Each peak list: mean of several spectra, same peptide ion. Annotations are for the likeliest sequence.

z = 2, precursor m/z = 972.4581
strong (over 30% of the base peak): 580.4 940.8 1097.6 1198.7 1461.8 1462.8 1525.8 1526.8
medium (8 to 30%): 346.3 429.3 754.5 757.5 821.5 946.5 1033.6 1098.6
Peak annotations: 1525.8 [y14], 580.4 [y6], 1526.8 [y14 iso1], 1097.6 [y10], 1198.7 [y11], 346.3 [y4], 1098.6 [y10 iso1], 821.5 [y8], 754.5 [y14-H2O++]
Call: LTGM[Oxidation]PTETFEQISM[Oxidation]AAGK
Confidence: 0.90
Elemental formula: C82H134N20O30S2; Explained intensity: 65%; Backbone bonds with an ion: 6 of 17; Stretches of unproven order: L1-M4, P5-E7, F9-E10, Q11-I12, S13-M14, A15-K18

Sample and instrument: Organism of origin: Zea mays. Method used for fragmentation: HCD. Low-resolution MS/MS; allow 0.5 m/z on fragment masses.